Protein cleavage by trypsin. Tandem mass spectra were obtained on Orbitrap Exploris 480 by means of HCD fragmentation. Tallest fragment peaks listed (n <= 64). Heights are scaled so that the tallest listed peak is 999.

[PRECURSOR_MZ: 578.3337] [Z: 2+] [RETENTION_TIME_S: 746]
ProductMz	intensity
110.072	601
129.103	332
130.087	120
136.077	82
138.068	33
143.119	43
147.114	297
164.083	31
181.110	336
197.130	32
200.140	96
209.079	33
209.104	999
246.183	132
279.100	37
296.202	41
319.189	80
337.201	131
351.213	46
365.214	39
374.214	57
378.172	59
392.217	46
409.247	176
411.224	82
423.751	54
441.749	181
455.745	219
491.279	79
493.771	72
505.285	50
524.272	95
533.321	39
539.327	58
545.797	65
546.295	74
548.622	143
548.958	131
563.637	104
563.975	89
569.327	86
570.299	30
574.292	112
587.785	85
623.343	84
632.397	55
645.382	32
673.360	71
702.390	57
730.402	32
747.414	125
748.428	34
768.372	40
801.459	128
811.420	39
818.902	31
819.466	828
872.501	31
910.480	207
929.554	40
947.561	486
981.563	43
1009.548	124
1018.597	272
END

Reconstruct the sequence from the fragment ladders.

At charge 2+, a precursor m/z of 578.3337 gives a neutral mass of 1154.653 Da.

Series: y; read from: C-terminus; start: water plus a proton (19.018):
y1 147.114: +128.096 = K
y2 246.183: +99.069 = V
y3 409.247: +163.064 = Y
y4 524.272: +115.025 = D
y5 623.343: +99.071 = V
y7 819.466: +196.123 = possibly P + V (order not shown)
y8 947.561: +128.095 = K
y9 1018.597: +71.036 = A
MH+ minus the last y ion: 137.06 = H

b series (read from the N-terminus; start 1.007, a proton):
b2 209.104: +208.097 = possibly A + H (order not shown)
b3 337.201: +128.097 = K
b5 533.321: +196.120 = possibly P + V (order not shown)
b6 632.397: +99.076 = V
b7 747.414: +115.017 = D
b8 910.480: +163.066 = Y
b9 1009.548: +99.068 = V
End of the b ladder to MH+ - H2O: 128.10 = K

Combined: HAK(196.120 Da)VDYVK. These steps give only the mass of each gap.

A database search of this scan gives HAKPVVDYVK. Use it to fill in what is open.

The gap of 196.120 is PV, calculated 196.121.
Whole peptide: calculated 1154.645 Da, measured 1154.653.

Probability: 0.99
Identified fragments: 147.114: y(1); 246.183: y(2); 409.247: y(3); 524.272: y(4); 623.343: y(5); 819.466: y(7); 947.561: y(8); 1018.597: y(9); 209.104: b(2); 337.201: b(3); 533.321: b(5); 632.397: b(6); 747.414: b(7); 374.214: b(7)^2; 910.480: b(8); 455.745: b(8)^2; 1009.548: b(9); 505.285: b(9)^2; 129.103: y(1)-H2O; 130.087: y(1)-NH3; 392.217: y(3)-NH3; 801.459: y(7)-H2O; 929.554: y(8)-H2O; 319.189: b(3)-H2O; 730.402: b(7)-NH3; 181.110: a(2); 981.563: a(9); 569.327: precursor-H2O^2; 197.130: int PV; 200.140: int AK; 279.100: int DY; 411.224: int PVVD; 574.292: int PVVDY; 673.360: int PVVDYV; 110.072: immonium H; 136.077: immonium Y